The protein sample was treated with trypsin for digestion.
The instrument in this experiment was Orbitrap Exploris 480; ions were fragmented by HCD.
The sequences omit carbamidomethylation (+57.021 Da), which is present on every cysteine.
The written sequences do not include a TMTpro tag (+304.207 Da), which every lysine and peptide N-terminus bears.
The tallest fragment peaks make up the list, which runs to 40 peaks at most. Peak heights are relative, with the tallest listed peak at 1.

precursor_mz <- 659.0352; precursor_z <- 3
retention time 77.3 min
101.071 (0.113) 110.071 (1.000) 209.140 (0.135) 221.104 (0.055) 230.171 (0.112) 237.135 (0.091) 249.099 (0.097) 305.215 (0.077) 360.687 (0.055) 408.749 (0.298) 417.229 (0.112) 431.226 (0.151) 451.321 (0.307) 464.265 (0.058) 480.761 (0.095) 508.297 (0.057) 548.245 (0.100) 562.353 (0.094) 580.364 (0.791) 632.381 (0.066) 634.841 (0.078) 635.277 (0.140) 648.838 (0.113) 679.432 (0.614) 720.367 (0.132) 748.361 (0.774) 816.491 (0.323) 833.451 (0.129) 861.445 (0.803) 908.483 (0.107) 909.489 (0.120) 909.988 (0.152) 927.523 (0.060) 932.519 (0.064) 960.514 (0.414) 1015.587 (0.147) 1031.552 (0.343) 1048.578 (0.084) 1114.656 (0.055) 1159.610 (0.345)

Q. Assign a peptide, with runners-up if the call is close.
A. Y[Phospho]SLIVAQHVEK [0.99]

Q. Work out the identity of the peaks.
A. 101.07 = imm Q | 110.07 = imm H | 209.14 = int(HV-CO) | 237.14 = int(HV) | 305.22 = intact tag | 408.75 = y4^2 | 451.32 = y1 | 464.27 = y5-NH3^2 | 508.30 = y6^2 | 548.25 = b1 | 562.35 = y2-H2O | 580.36 = y2 | 635.28 = b2 | 648.84 = b8^2 | 679.43 = y3 | 720.37 = a3 | 748.36 = b3 | 816.49 = y4 | 833.45 = a4 | 861.45 = b4 | 927.52 = y5-NH3 | 932.52 = a5 | 960.51 = b5 | 1015.59 = y6 | 1031.55 = b6 | 1114.66 = y7 | 1159.61 = b7

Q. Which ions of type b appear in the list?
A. b1, b2, b3, b4, b5, b6, b7 and b8.

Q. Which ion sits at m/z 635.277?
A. Ion b2 is the peak at m/z 635.277: the first 2 residues (YS), charge 1+.